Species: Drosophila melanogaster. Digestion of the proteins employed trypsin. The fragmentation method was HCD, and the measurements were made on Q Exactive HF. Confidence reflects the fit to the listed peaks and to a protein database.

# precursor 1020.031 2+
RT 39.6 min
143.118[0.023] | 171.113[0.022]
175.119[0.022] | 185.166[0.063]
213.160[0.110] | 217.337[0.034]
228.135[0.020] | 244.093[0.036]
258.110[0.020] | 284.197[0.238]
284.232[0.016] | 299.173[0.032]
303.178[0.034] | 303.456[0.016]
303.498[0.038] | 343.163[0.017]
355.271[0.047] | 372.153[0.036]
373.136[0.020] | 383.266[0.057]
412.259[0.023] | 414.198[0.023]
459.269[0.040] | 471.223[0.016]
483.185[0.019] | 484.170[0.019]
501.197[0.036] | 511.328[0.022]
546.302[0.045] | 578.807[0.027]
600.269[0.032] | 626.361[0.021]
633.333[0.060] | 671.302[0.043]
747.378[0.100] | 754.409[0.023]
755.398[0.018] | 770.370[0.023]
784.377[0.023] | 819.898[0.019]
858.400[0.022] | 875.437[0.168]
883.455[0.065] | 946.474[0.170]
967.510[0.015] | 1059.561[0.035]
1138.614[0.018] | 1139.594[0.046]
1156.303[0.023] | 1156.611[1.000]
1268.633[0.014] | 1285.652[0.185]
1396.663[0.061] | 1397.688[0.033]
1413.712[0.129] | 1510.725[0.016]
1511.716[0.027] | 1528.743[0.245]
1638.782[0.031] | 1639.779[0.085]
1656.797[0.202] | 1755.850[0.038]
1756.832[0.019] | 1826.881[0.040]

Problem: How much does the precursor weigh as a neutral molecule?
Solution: Applying (m/z − 1.00728) × 2 yields 2038.047 Da.

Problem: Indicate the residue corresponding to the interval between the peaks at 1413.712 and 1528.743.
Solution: The match is aspartate (D): gap 115.031, residue mass 115.027.

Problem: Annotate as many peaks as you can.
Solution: y_11 (1156.611) | y_14 (1528.743) | b_3 (284.197) | y_15 (1656.797) | y_12 (1285.652) | y_9 (946.474) | y_8 (875.437) | y_13 (1413.712) | b_2 (213.160) | y_7 (747.378) | y_15-17 (1639.779) | b_8 (883.455) | a_2 (185.166) | y_6 (633.333) | b_4 (383.266) | a_4 (355.271) | y_11-17 (1139.594) | y_5 (546.302) | y_4 (459.269) | y_16 (1755.850) | int(QD) (244.093) | int(QDQ) (372.153) | int(QDQE) (501.197) | y_10 (1059.561) | y_2 (303.178) | int(AVQ) (299.173) | y_15-18 (1638.782) | y_14-17 (1511.716) | y_11^2 (578.807) | int(AVQD) (414.198) | int(VA-28) (143.118) | b_7 (754.409) | y_8-17 (858.400) | y_1 (175.119) | b_5 (511.328) | int(VA) (171.113) | int(QE) (258.110) | int(DQE) (373.136) | int(VQ) (228.135) | y_15-18^2 (819.898) | int(VQD) (343.163) | y_14-18 (1510.725) | int(VQDQ) (471.223) | y_12-17 (1268.633)

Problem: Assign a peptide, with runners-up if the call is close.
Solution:
* IVAVQDQEPLAQNSSGVQR: firm

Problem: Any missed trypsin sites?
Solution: No missed sites.